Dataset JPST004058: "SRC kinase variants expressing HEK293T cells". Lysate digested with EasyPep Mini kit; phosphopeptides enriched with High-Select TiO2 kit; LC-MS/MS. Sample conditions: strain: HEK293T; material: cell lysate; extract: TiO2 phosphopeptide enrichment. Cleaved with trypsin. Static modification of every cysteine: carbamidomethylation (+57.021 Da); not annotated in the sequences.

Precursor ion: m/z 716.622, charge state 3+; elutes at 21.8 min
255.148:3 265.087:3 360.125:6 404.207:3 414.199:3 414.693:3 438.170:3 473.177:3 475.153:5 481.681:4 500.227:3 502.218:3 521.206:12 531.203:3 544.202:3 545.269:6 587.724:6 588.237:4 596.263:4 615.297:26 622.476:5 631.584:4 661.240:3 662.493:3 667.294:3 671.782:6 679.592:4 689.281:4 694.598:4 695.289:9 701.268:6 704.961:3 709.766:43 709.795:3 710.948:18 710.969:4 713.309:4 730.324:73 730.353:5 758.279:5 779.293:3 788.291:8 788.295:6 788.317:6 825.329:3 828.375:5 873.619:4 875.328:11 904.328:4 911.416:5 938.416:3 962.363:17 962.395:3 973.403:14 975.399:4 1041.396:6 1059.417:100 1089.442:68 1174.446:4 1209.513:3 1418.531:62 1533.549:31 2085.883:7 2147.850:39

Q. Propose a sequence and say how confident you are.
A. KDEELDPM(ox)DPSSY(ph)SDAPR (confidence 0.99)

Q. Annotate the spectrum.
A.
y2-NH3	255.148
internal DPM(ox)	360.125
b7++	414.199
y7++	438.170
y8-NH3++	473.177
internal DPM(ox)D	475.153
y8++	481.681
b4	502.218
y9-H2O++	521.206
y5	545.269
y10++	587.724
b5	615.297
y11++	661.240
b12-H2O++	671.782
precursor-CH4SO+++	695.289
y12-NH3++	701.268
y12++	709.766
precursor-NH3+++	710.948
b6-NH3	713.309
b6	730.324
y13-H2O++	758.279
y6	788.295
y7	875.328
y8	962.363
y9-H2O	1041.396
y9	1059.417
b9	1089.442
y10	1174.446
y12	1418.531
y13	1533.549
precursor	2147.850

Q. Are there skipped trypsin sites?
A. Yes, 1; the enzyme did not cut after K1.

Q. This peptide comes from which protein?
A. Polyglutamine-binding protein 1 (PQBP1, O60828), residues 197 to 214.

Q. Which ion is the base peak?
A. Peak m/z 1059.417 -> y9: the last 9 residues (PSSYSDAPR), charge 1+.